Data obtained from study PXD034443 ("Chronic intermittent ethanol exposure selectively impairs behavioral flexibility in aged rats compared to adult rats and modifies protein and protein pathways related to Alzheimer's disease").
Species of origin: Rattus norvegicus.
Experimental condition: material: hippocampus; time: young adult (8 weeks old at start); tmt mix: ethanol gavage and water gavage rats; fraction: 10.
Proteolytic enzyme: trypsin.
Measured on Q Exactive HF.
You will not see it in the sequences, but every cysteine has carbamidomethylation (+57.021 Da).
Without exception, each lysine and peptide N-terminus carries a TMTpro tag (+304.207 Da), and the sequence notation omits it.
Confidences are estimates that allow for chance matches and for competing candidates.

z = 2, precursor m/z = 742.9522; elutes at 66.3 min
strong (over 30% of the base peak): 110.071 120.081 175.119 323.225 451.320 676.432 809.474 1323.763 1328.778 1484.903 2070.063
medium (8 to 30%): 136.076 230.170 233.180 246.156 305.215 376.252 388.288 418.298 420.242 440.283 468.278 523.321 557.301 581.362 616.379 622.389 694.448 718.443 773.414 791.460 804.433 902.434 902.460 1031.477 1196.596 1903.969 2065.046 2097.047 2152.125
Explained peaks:
- 451.320: y1
- 676.432: y3
- 791.460: y4
- 468.278: b1
- 581.362: b2
- 694.448: b3
- 809.474: b4
- 440.283: a1
- 1484.903: prec
- 136.076: immonium Y
- 305.215: whole tag
Candidate: YILDPQK
Est. probability: 98%
Runners-up: none found
Modifications: only the fixed ones
Chemical formula: C57[13C]14H115N11[15N]4O18
Theoretical neutral mass: 1483.8896 Da
Protein: SNF-related serine/threonine-protein kinase (Snrk, Q63553)
Protein positions: 664-670
Measured neutral mass: 1483.890 Da
Order taken from the database: P5-Q6